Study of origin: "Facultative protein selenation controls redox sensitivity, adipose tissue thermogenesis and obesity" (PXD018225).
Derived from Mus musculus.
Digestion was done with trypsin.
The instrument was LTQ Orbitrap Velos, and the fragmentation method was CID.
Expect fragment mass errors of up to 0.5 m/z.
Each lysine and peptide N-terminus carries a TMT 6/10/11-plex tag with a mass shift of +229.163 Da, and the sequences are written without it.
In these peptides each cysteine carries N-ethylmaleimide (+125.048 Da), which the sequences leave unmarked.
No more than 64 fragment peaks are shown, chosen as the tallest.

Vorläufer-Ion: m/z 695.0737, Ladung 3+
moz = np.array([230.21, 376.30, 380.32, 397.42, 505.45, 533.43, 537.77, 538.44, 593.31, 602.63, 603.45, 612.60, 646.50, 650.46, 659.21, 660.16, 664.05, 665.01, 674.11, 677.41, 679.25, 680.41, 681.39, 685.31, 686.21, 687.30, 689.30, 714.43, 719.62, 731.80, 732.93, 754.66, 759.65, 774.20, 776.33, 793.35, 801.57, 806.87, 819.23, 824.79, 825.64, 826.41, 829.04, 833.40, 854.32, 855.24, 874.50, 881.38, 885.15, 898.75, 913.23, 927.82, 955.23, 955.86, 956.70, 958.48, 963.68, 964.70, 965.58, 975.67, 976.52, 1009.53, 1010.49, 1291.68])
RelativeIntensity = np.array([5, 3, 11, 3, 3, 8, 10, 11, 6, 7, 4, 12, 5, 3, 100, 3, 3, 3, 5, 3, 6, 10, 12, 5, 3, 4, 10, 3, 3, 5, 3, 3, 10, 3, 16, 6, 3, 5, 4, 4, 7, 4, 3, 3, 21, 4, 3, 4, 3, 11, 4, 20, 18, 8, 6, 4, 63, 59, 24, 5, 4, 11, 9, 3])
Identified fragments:
  380.32 y4(2+)
  533.43 b3
  537.77 y7(2+)
  602.63 y8(2+)
  680.41 b4
  689.30 precursor-H2O(3+)
  759.65 y4
  776.33 y11(2+)
  825.64 y12(2+)
  854.32 y13(2+)
  898.75 b12(2+)
  955.23 b13(2+)
  975.67 y6
  976.52 y6+i
  1009.53 b7
  1010.49 b7+i
Putative peptide: FGVFLSEVSENKLR
Certainty: secure
Modified residues: only the fixed ones | Elemental formula: C90[13C]8H157N21[15N]2O26 | Calculated mass: 2082.1879 Da | Share of listed intensity explained: 27% | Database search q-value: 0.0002 | Order not shown by the fragments: L5-S6, S9-E10, N11-K12